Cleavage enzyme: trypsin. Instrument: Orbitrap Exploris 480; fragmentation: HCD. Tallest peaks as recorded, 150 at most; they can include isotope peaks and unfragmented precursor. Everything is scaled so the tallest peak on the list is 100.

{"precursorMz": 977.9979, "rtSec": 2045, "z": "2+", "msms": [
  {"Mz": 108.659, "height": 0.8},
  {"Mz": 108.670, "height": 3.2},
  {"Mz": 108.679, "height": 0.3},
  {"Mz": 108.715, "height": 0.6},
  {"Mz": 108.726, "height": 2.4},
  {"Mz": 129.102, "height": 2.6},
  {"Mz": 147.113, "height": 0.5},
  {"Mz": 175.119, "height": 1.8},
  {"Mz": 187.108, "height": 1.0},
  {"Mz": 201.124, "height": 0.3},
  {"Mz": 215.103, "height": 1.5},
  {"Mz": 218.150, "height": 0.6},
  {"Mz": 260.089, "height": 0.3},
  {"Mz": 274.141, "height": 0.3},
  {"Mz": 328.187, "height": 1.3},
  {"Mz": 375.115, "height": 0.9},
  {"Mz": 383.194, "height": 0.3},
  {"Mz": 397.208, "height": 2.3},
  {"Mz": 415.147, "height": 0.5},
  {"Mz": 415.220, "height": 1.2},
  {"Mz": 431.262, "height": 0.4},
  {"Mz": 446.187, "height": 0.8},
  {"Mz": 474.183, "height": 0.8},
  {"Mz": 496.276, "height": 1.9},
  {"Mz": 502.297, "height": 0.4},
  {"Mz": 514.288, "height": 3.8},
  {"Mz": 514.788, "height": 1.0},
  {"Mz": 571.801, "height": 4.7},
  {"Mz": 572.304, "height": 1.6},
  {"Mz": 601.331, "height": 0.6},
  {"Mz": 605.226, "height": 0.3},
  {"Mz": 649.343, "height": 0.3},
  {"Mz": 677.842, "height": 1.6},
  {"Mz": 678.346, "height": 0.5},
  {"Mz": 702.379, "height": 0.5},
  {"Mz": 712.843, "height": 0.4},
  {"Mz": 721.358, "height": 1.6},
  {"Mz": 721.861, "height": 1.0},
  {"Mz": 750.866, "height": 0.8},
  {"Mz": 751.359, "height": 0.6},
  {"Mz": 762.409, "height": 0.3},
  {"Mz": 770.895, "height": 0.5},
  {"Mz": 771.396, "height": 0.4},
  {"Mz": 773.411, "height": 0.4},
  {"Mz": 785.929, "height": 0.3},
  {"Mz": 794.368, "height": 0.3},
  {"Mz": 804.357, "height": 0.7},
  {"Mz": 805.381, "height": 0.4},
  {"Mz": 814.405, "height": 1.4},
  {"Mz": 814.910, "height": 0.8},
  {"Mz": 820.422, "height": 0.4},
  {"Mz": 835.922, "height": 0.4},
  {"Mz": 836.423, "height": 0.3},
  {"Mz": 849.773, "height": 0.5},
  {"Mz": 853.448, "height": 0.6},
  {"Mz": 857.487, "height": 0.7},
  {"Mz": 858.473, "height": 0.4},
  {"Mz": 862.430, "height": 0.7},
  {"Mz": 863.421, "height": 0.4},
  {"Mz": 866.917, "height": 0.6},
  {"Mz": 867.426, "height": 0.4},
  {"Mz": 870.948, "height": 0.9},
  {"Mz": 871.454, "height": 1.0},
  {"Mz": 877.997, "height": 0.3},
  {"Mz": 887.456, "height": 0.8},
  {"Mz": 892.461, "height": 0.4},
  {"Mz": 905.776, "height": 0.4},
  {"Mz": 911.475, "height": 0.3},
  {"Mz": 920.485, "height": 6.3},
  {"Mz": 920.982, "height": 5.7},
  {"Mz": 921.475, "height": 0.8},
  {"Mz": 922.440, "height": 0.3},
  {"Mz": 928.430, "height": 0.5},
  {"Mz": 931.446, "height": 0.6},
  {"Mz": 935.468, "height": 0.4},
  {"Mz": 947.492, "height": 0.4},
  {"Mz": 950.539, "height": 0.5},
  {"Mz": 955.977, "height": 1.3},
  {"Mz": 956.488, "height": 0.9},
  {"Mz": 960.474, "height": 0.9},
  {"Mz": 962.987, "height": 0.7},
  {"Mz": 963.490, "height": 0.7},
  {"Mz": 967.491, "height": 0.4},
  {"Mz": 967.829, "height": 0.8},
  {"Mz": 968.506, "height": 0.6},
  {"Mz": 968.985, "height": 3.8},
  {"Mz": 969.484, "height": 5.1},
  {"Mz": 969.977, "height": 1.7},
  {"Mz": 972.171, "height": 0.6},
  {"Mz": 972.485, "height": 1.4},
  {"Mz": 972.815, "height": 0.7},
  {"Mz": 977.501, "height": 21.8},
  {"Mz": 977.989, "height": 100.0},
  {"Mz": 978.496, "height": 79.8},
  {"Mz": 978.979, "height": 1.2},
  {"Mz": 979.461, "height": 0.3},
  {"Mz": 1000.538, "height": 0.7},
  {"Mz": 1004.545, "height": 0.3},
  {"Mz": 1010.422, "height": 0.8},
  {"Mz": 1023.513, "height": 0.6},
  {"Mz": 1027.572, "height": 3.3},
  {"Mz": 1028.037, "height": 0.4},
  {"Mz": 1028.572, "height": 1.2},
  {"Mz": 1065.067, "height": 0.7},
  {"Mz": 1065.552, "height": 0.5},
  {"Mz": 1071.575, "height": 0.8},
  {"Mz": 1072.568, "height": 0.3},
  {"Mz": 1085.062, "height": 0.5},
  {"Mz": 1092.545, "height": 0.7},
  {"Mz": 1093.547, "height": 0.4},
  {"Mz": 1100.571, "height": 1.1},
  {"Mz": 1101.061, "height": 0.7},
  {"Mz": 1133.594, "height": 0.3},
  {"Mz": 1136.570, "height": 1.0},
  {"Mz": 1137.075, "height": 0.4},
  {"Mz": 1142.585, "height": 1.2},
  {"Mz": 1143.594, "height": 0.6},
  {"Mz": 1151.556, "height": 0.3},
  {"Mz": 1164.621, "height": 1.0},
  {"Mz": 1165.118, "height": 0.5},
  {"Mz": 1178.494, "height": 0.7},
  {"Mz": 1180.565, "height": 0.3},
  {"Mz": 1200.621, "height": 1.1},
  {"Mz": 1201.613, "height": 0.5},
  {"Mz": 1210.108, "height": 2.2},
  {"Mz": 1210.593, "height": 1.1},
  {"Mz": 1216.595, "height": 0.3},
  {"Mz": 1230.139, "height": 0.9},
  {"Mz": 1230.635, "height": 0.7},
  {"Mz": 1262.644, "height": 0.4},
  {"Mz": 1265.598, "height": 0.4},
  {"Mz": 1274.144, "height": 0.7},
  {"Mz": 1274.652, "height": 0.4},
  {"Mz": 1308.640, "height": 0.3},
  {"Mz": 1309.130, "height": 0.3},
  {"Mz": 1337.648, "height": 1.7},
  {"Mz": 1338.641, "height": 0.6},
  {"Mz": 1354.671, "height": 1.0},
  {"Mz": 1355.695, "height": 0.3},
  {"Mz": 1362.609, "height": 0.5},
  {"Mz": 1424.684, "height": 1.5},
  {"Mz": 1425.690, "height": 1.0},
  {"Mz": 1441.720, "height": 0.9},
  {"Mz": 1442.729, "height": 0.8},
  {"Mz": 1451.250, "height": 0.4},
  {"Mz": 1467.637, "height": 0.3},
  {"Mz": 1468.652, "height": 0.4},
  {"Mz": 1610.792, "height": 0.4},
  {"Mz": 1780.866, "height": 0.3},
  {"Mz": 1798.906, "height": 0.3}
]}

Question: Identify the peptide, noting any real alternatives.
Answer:
#1 DVISVSPDDTFLTAYRR (almost certain, 99%)

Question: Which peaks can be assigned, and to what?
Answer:
175.119	y1+
187.108	a2+
201.124	internal IS
215.103	b2+
274.141	internal SVS
328.187	b3+
397.208	b4-H2O+
415.147	internal SPDD
415.220	b4+
496.276	b5-H2O+
514.288	b5+
571.801	y9++
572.304	y9++ 13C
649.343	y5-NH3+
677.842	y11++
678.346	y11++ 13C
712.843	y12-NH3++
721.358	y12++
721.861	y12++ 13C
770.895	y13++
771.396	y13++ 13C
814.405	y14++
814.910	y14++ 13C
862.430	y15-NH3++
870.948	y15++
871.454	y15++ 13C
911.475	y16-H2O++
920.485	y16++
920.982	y16++ 13C
928.430	b9+
968.985	prec-H2O++
969.484	prec-NH3++
969.977	prec-NH3++ 13C
1027.572	y8+
1028.572	y8+ 13C
1142.585	y9+
1143.594	y9+ 13C
1337.648	y11-NH3+
1338.641	y11-NH3+ 13C
1354.671	y11+
1424.684	y12-NH3+
1425.690	y12-NH3+ 13C
1441.720	y12+
1442.729	y12+ 13C
1610.792	y14-NH3+
1780.866	b16+
Further peaks fit a co-eluting peptide: SGDDVMKAMQDALKNKEALNAAEANVAK, 3+, precursor 978.16. Ions: y1+ 147.113, y2+ 218.150, b3+ 260.089, b4+ 375.115, y4+ 431.262, b5+ 474.183, y5+ 502.297, b6+ 605.226, y7+ 702.379, y8+ 773.411, b8+ 804.357, y9+ 887.456, y10+ 1000.538, y11+ 1071.575, y12+ 1200.621, b13+ 1362.609